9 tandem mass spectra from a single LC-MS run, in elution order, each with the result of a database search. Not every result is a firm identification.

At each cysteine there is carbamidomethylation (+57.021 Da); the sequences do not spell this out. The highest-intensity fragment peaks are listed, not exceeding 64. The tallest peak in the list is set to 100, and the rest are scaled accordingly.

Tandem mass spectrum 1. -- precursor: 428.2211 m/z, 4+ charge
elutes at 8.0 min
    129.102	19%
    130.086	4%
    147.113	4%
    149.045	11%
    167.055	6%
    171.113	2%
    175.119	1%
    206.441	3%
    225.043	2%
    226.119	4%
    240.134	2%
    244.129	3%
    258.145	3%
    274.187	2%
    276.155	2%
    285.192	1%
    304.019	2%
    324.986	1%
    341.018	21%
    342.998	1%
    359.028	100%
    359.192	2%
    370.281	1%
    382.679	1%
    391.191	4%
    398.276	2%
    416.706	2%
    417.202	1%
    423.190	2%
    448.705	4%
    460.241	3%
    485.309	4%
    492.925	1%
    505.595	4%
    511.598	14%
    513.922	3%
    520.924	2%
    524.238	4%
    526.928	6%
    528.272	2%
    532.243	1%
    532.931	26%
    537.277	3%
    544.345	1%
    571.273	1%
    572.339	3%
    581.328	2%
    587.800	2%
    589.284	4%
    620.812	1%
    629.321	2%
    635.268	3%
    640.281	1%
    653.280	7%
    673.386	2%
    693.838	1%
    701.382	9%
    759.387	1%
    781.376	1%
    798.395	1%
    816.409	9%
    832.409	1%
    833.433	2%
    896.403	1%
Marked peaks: 147.113 y1; 276.155 y2; 423.190 y3; 524.238 y4; 653.280 y5; 781.376 y6; 391.191 y6++; 896.403 y7; 448.705 y7++; 513.922 y13+++; 532.931 y14+++; 171.113 b2; 398.276 b4; 129.102 y1-H2O; 130.086 y1-NH3; 258.145 y2-H2O; 359.192 y3-CH4SO; 460.241 y4-CH4SO; 589.284 y5-CH4SO; 635.268 y5-H2O; 382.679 y6-NH3++; 832.409 y7-CH4SO; 416.706 y7-CH4SO++; 370.281 a4; 285.192 int(GGK[+42.0470])
Putative peptide: LGGK[+42.0470]LSSEDKETM[+15.9949]EK, good
From protein: Endoplasmic reticulum chaperone BiP (HSPA5, P11021)
Species: Homo sapiens
Residues the ladder does not order: G3-K4, L5-E8

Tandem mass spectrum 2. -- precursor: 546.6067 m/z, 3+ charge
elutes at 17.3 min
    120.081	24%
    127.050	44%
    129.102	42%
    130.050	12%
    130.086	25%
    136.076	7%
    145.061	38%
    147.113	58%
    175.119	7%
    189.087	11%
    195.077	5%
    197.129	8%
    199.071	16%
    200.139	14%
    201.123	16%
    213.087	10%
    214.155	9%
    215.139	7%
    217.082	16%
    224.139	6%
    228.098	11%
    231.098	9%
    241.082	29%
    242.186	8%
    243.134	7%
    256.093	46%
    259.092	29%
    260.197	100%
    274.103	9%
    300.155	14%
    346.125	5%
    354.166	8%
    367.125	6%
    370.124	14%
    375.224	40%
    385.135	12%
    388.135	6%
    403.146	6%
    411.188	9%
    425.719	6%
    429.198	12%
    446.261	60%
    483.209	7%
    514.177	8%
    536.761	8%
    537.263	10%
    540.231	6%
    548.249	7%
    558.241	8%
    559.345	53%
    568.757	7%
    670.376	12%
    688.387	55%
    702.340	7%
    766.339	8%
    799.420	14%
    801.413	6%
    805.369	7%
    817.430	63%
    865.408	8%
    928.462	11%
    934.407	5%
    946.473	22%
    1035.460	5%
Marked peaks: 147.113 y1; 805.369 y7; 934.407 y8; 1035.460 y9; 568.757 y10++; 129.102 y1-H2O; 130.086 y1-NH3; 224.139 b2-H2O; 214.155 a2; 120.081 Imm-F
Putative peptide: QLIFTTEDN[+0.9840]GKENK, tentative; QLIFTTEDNGKEN[+0.9840]K, speculative
These differ only in where the modification sits.

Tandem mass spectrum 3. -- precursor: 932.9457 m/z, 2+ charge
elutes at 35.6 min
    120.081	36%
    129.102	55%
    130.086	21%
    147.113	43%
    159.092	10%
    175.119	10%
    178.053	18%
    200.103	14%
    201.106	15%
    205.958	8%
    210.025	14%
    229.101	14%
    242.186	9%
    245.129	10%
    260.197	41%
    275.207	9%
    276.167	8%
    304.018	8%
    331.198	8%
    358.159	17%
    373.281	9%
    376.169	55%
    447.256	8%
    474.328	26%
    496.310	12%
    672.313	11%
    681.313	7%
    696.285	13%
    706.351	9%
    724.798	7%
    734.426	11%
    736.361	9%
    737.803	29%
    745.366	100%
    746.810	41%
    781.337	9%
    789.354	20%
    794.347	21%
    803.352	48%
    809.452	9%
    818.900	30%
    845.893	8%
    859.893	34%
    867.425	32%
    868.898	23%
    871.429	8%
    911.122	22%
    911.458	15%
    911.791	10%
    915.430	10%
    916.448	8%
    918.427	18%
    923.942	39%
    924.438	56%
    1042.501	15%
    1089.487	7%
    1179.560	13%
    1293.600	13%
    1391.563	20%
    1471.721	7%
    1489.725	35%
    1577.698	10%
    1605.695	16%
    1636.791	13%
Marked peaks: 147.113 y1; 260.197 y2; 373.281 y3; 474.328 y4; 1042.501 y10; 1179.560 y11; 1293.600 y12; 1489.725 y14; 745.366 y14++; 1636.791 y15; 818.900 y15++; 867.425 y16++; 229.101 b2; 376.169 b3; 1391.563 b13; 696.285 b13++; 746.810 b14++; 1605.695 b15; 803.352 b15++; 859.893 b16++; 129.102 y1-H2O; 130.086 y1-NH3; 242.186 y2-H2O; 1471.721 y14-H2O; 736.361 y14-H2O++; 358.159 b3-H2O; 737.803 b14-H2O++; 794.347 b15-H2O++; 201.106 a2; 1577.698 a15; 923.942 precursor-H2O++; 924.438 precursor-NH3++; 245.129 int(PF); 120.081 Imm-F
Putative peptide: MPFPVNHGASSEDTLLK and a sodium ion in place of a proton (+21.982 Da), position not fixed by the fragments, good
From protein: Ubiquitin carboxyl-terminal hydrolase isozyme L1 (UCHL1, P09936)
Species: Homo sapiens

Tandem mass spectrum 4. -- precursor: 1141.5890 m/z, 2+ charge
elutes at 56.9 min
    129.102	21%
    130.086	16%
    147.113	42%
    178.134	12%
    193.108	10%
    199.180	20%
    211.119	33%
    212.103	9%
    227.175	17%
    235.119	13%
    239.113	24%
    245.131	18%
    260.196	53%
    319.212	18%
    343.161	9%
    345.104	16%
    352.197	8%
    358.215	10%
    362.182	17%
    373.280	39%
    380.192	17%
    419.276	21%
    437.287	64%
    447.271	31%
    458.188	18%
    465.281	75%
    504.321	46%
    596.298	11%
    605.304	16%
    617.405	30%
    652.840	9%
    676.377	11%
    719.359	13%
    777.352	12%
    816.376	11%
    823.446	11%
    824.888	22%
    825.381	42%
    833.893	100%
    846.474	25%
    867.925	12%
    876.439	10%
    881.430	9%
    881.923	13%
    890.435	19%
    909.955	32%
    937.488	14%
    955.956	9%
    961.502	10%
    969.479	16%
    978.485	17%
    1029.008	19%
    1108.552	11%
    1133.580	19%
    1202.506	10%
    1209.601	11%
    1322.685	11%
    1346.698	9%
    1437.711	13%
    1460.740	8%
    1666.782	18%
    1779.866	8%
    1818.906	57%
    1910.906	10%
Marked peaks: no ion series assigned
Putative peptide: no confident match

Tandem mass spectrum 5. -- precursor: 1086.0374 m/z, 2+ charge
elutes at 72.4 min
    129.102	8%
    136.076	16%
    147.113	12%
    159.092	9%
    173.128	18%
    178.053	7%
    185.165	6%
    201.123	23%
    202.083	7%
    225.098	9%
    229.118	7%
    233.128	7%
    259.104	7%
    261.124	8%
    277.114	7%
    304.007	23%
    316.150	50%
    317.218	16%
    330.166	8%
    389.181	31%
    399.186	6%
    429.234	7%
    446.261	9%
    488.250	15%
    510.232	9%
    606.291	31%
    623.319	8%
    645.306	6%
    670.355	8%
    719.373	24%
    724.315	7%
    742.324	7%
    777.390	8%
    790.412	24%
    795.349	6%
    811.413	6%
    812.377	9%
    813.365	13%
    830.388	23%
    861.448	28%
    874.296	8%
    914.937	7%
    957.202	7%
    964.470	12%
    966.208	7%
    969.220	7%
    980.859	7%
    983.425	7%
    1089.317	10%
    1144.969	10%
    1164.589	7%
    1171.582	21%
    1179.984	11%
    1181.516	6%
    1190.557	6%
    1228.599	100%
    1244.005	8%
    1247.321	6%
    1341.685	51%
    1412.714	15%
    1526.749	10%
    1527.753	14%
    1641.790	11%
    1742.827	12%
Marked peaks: 147.113 y1; 317.218 y3; 446.261 y4; 606.291 y5; 719.373 y6; 790.412 y7; 861.448 y8; 1171.582 y12; 1228.599 y13; 1341.685 y14; 1412.714 y15; 1526.749 y16; 1641.790 y17; 1742.827 y18; 201.123 b2; 316.150 b3; 429.234 b4; 645.306 b6; 830.388 b8; 129.102 y1-H2O; 742.324 b7-NH3; 812.377 b8-H2O; 813.365 b8-NH3; 173.128 a2; 229.118 int(LD); 330.166 int(DLT); 1527.753 y16 isotope
Putative peptide: SLDLTDNALGD[-18.0106]GGVAALCEGLK, good
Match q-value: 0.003
From protein: NACHT, LRR and PYD domains-containing protein 5 (NLRP5, P59047)
Species: Homo sapiens
Residues the ladder does not order: S1-L2, D11-V14, G20-L21

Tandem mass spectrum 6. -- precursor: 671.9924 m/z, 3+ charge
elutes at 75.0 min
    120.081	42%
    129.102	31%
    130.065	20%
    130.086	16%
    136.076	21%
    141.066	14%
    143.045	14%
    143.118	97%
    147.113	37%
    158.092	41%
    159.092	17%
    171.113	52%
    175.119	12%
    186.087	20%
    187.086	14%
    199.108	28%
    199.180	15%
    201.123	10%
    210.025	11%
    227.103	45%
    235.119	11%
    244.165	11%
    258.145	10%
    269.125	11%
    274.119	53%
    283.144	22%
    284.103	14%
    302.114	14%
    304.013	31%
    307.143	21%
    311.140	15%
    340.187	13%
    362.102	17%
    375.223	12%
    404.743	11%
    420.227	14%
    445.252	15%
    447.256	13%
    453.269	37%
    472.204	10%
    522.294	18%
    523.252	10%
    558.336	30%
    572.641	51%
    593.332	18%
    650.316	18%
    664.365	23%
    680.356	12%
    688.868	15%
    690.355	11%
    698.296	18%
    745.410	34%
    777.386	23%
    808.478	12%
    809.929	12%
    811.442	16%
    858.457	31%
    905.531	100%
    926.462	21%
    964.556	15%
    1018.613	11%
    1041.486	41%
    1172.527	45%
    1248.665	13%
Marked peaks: 147.113 y1; 307.143 y2; 420.227 y3; 650.316 y5; 186.087 b2; 129.102 y1-H2O; 130.086 y1-NH3; 269.125 b3-H2O; 158.092 a2
Putative peptide: NATVNILEEMNLTELCK with a sodium ion in place of a proton (+21.982 Da) (unlocalised), tentative

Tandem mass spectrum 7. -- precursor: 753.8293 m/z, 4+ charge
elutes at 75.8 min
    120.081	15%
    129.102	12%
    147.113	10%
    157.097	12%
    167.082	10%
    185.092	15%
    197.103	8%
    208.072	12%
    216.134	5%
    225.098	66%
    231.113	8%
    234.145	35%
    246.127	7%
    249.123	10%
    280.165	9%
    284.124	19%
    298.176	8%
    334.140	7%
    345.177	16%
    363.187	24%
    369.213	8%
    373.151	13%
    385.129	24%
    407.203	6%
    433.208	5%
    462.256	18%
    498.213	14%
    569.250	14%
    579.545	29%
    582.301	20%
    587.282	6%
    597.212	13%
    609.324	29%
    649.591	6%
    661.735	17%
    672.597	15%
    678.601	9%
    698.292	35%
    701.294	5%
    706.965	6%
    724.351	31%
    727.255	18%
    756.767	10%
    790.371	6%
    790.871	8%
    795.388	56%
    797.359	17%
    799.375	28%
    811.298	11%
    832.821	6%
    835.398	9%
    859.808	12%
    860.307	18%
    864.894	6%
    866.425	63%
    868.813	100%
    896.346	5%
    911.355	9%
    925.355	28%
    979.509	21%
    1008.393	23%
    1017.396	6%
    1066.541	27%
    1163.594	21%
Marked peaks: 147.113 y1; 234.145 y2; 363.187 y3; 462.256 y4; 609.324 y5; 724.351 y6; 795.388 y7; 866.425 y8; 979.509 y9; 1066.541 y10; 1163.594 y11; 582.301 y11++; 225.098 b2; 385.129 b3; 498.213 b4; 569.250 b5; 698.292 b6; 797.359 b7; 597.212 b10++; 661.735 b11++; 727.255 b12++; 811.298 b14++; 868.813 b15++; 925.355 b16++; 1017.396 b18++; 129.102 y1-H2O; 216.134 y2-H2O; 345.177 y3-H2O; 859.808 b15-H2O++; 860.307 b15-NH3++; 1008.393 b18-H2O++; 197.103 a2; 157.097 int(PS-CO); 167.082 int(PS-H2O); 185.092 int(PS); 280.165 int(LPS-H2O); 284.124 int(PAD); 298.176 int(LPS); 334.140 int(ADF); 369.213 int(PSLA); 433.208 int(ADFV); 120.081 Imm-F
Putative peptide: SHCIAEVENDEMPADLPSLAADFVESK and a calcium ion in place of two protons (+37.947 Da), position not fixed by the fragments, good
From protein: Albumin (ALB, P02768)
Species: Homo sapiens

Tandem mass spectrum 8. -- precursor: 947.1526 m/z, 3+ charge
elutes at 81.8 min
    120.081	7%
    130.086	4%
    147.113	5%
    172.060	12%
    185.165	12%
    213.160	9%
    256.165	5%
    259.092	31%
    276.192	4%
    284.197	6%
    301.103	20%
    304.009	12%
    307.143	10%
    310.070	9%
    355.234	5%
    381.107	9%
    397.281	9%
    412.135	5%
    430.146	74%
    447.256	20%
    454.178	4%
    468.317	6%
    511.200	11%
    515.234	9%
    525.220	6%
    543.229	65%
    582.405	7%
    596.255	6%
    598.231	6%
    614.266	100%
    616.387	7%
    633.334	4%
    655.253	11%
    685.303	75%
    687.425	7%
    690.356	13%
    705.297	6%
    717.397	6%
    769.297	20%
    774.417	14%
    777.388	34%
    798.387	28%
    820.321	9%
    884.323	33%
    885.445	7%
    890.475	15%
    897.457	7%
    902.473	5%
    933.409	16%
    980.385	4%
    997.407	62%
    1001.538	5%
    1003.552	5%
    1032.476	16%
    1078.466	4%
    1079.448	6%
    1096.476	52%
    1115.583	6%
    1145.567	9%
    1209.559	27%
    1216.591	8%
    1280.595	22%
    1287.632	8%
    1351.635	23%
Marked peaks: 147.113 y1; 717.397 y6; 774.417 y7; 902.473 y8; 1001.538 y9; 1115.583 y10; 213.160 b2; 447.256 b4; 130.086 y1-NH3; 885.445 y8-NH3; 1216.591 b11-NH3; 185.165 a2; 120.081 Imm-F
Putative peptide: VIFSEEITNLSQM[+15.9949]TLNVQGPSCILK selected as M+2, tentative; VIFSEEITN[+0.9840]LSQM[+15.9949]TLNVQGPSCILK selected as M+1, speculative; VIFSEEITNLSQ[+0.9840]M[+15.9949]TLNVQGPSCILK selected as M+1, speculative
Either deamidation, or the instrument picked a heavier isotope.
From protein: Inactive protein-arginine deiminase type-6 (PADI6, Q6TGC4)
Species: Homo sapiens

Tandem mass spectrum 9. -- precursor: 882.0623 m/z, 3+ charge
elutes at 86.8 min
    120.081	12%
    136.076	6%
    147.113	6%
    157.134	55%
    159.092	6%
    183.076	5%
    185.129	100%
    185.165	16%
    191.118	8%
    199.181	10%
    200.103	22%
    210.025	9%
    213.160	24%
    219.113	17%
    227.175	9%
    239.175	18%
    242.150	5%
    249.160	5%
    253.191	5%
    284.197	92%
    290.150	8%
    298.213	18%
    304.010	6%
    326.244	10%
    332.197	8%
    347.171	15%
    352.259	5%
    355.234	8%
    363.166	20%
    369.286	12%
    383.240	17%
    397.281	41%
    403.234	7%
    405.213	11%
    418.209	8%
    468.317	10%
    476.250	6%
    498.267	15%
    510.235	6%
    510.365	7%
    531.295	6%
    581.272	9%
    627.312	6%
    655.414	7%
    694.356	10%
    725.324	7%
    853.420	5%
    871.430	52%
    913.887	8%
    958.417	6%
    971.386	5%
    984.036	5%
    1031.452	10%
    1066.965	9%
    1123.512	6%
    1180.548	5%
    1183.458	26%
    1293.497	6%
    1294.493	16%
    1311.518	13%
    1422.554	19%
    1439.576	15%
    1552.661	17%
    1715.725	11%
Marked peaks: 147.113 y1; 405.213 y4; 971.386 b8; 1123.512 y10-NH3; 120.081 Imm-F; 159.092 Imm-W
Putative peptide: SQDDQHM[+15.9949]LPFWTDLCSIFGSNK selected as M+2, speculative

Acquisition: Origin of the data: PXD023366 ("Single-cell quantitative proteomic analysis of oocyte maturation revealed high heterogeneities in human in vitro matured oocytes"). The sample was prepared from Homo sapiens. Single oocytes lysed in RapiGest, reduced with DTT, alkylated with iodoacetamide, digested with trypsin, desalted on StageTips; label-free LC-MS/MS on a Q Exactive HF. enzyme=trypsin. Instrument: Q Exactive HF; fragmentation: HCD.